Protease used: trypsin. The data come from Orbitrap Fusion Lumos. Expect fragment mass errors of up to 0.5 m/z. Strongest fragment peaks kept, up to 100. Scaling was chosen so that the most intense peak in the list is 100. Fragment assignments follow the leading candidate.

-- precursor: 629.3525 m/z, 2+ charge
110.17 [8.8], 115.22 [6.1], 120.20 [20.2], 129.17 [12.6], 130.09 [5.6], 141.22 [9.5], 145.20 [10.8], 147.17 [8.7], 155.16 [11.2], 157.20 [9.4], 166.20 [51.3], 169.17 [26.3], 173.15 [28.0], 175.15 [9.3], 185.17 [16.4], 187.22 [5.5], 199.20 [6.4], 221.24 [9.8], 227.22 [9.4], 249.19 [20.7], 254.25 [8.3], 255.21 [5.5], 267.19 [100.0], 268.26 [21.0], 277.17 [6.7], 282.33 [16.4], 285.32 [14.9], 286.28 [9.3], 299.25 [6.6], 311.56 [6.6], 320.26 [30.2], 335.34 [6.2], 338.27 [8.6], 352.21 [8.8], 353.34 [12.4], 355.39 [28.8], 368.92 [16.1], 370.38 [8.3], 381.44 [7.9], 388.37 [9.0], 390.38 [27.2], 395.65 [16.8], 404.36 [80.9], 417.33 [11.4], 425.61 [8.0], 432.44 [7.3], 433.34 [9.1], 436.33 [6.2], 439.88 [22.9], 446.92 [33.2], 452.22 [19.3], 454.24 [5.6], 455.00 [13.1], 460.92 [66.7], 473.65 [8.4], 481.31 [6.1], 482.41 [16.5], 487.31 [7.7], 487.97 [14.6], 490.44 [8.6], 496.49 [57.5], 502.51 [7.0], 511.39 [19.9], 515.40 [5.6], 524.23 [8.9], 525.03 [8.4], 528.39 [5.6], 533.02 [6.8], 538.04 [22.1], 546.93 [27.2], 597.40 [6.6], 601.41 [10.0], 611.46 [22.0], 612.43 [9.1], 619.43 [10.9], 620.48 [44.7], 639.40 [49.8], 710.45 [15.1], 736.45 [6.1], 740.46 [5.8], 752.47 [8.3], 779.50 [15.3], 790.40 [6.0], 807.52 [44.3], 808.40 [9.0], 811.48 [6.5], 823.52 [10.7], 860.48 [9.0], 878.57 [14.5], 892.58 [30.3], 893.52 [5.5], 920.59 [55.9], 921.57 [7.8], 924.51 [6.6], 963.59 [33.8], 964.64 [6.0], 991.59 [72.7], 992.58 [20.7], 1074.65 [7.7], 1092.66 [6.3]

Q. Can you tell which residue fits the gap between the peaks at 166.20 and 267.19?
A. With a residue mass of 101.05, threonine (T) matches the gap of 100.99.

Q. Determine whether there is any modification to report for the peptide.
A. None.

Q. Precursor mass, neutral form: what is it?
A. That works out to 1256.690 Da: (m/z − 1.00728) × 2.

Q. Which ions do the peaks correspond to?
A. 120.20 Imm-F, 166.20 y1, 249.19 y2-H2O, 267.19 y2, 285.32 b2, 338.27 y3, 404.36 b7^2, 460.92 b8^2, 496.49 b9^2, 511.39 b4, 601.41 y6-H2O, 611.46 a5, 619.43 y6, 620.48 parent-H2O^2, 639.40 b5, 736.45 b6, 779.50 a7, 790.40 b7-NH3, 807.52 b7, 808.40 b7+i, 920.59 b8, 921.57 b8+i, 991.59 b9, 992.58 b9+i, 1074.65 b10-H2O, 1092.66 b10

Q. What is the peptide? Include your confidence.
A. KRPEQPALATF [high, 99%]

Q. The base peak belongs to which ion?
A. The peak at m/z 267.19 is y2: the last 2 residues (TF), charge 1+.

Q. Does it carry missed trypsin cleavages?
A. Cleavage did not occur after K1; the total is 1.